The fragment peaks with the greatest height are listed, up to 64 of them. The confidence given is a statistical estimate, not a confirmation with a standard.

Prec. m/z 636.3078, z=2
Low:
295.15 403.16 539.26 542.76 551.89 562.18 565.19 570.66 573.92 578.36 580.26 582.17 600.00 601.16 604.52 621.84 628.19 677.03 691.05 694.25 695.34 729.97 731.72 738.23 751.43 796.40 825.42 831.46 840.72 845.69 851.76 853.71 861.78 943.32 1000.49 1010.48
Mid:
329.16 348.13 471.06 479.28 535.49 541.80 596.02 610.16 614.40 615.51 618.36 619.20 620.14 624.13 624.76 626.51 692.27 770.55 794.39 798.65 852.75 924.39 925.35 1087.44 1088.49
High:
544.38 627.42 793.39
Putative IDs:
1. LAYMTDTFGPR: 99%
Intensity explained: 43%
Bond coverage: 7 of 10
From protein: Carboxypeptidase Q (KP509_15G019300, A0A8T2T3J2)
Location: 74-84
Neutral mass: 1270.601 Da
Order not shown by the fragments: L1-A2, D6-T7, P10-R11
Interpreted peaks: 329.16 = y(3) | 348.13 = b(3) | 479.28 = b(4) | 544.38 = y(9)^2 | 562.18 = b(5)-18 | 580.26 = b(5) | 627.42 = precursor-18^2 | 692.27 = y(6) | 793.39 = y(7) | 794.39 = y(7)+i | 796.40 = b(7) | 924.39 = y(8) | 943.32 = b(8) | 1000.49 = b(9) | 1087.44 = y(9)

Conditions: The sample originates from Ceratopteris richardii. Sample conditions: run type: fraction series; material: frond extract; extract: native extract, size exclusion chromatography. Peptides were generated by digestion with trypsin. The data come from Orbitrap Fusion. Low-resolution MS/MS; allow 0.5 m/z on fragment masses.